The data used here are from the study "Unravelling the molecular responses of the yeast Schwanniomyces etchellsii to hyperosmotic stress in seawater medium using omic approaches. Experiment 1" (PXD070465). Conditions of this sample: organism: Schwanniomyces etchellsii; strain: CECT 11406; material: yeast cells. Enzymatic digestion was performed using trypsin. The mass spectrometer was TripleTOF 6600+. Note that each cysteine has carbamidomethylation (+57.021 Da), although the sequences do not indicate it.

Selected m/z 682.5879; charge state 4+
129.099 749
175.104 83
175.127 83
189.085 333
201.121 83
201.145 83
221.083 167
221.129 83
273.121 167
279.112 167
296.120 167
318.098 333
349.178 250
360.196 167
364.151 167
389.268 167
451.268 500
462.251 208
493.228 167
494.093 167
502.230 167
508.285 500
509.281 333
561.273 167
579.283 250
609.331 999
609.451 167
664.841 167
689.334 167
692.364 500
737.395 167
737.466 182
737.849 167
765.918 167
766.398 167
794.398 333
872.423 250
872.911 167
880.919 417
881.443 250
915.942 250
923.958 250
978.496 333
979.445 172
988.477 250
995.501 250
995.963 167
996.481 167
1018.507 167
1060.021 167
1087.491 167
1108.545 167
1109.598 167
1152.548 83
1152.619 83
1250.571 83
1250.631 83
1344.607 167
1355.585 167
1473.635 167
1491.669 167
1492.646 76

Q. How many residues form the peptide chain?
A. It contains 24 residues.

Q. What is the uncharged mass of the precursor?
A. 2726.322 Da, calculated as (m/z − 1.00728) × 4.

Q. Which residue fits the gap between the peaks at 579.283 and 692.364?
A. The residue matching the gap of 113.081 is leucine or isoleucine (L/I), residue mass 113.084.

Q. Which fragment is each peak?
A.
* 609.331 = y(5)
* 451.268 = y(3)
* 508.285 = y(4)
* 692.364 = b(6)
* 880.919 = y(15)^2+
* 579.283 = b(5)
* 872.423 = y(15)-NH3^2+
* 881.443 = y(8)
* 915.942 = y(16)-NH3^2+
* 923.958 = b(16)^2+
* 995.501 = y(9)
* 273.121 = int. SGQ
* 360.196 = y(6)-H2O^2+
* 364.151 = int. TFD
* 561.273 = b(5)-H2O
* 737.395 = y(6)
* 765.918 = y(13)^2+
* 995.963 = b(18)^2+
* 1018.507 = y(18)^2+
* 1060.021 = b(19)^2+
* 1344.607 = b(12)
* 1473.635 = b(13)-H2O
* 1491.669 = b(13)

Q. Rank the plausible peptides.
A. SKTFDLSTSDDFFKLNSGQTGIYR (secure, 99%)

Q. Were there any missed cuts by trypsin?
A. 2 in total, after K2 and K14.